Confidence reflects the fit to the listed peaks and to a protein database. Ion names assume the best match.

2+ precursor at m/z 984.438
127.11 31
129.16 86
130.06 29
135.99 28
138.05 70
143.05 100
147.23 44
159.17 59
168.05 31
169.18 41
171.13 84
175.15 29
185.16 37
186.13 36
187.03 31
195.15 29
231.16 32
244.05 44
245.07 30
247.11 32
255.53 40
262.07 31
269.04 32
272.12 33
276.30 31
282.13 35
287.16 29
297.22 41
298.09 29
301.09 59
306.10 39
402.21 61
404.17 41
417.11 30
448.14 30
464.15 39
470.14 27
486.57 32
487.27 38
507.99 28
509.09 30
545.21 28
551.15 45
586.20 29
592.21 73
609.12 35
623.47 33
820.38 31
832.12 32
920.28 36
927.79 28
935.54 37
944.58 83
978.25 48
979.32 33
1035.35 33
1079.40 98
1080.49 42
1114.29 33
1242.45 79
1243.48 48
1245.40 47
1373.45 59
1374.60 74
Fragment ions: [(592.21, "y4"), (820.38, "y6 +LD"), (978.25, "y8 +GT"), (1079.40, "y9 +T"), (1242.45, "y10 +Y"), (1373.45, "y11 +M"), (920.28, "y15^2"), (269.04, "b3-H3PO4"), (935.54, "prec-H3PO4^2"), (135.99, "Y immonium"), (159.17, "W immonium"), (979.32, "y8+i"), (1080.49, "y9+i"), (1243.48, "y10+i")]
What it could be:
#1 KGT[Phospho]DIMYTGTLDCWRK - 0.75
#2 KGTDIMY[Phospho]TGTLDCWRK - 0.10
#3 KGTDIMYT[Phospho]GTLDCWRK - 0.10
Positional isomers that this scan does not fully resolve.
Organism: Mus musculus | Measured neutral mass: 1966.861 Da

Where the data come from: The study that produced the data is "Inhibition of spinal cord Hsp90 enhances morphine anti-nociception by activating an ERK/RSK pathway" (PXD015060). This one is from Mus musculus. Spinal cord lysates (100 µg) separated by 10% SDS-PAGE, Coomassie stained, each lane cut into six slices, in-gel trypsin digestion, C18 desalting; LC-MS/MS on Orbitrap Fusion Lumos. Recorded for this sample: material: spinal cord lysate; extract: SDS-PAGE gel slice, in-gel trypsin digest. The peptides were measured on Orbitrap Fusion Lumos. MS2 resolution: low (0.5 m/z tolerance).